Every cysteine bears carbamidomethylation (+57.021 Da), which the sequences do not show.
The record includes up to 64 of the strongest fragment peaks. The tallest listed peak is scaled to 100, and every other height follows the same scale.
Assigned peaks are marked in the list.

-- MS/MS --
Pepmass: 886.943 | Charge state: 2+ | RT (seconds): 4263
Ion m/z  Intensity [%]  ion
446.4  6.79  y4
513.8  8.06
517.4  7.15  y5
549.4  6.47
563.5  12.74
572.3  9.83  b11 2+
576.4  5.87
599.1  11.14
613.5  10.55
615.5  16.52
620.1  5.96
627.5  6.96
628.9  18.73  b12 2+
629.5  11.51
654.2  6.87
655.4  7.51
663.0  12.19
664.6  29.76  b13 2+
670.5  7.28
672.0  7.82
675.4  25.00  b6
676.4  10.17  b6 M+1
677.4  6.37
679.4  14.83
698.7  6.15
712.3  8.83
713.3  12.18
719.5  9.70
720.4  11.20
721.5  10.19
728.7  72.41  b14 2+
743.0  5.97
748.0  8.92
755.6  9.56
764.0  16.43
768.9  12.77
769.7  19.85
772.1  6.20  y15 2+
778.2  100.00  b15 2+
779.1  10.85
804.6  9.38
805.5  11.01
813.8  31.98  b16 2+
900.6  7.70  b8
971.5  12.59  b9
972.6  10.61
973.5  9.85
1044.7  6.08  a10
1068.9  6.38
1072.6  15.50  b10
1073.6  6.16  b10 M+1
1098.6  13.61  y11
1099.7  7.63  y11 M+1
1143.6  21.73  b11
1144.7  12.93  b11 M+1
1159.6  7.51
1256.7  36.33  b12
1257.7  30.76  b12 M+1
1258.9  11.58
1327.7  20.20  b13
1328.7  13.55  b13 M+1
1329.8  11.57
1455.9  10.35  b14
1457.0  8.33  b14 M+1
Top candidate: VMACGRPQATAIAQVAE
Estimated confidence: high
Other candidates: none close
PTMs: only the fixed ones | Elemental formula: C73H125N23O24S2 | Monoisotopic mass: 1771.8709 Da | Explained intensity: 59% | Cleavages seen: 11 of 16 | From protein: Inosine-5'-monophosphate dehydrogenase (gua1, O14344) | Order not fixed by the main ion series: V1-M2, A3-R6, P7-Q8

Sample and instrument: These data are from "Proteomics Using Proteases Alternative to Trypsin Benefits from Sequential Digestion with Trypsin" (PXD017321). Source organism: Schizosaccharomyces pombe OY26. Experimental condition: strain: oy26; material: whole cell lysate; extract: in-gel digest with GluC. The proteins had been digested by Glu-C. Measured on LTQ Orbitrap Elite (CID). The fragment scans are low resolution (about ±0.5 m/z).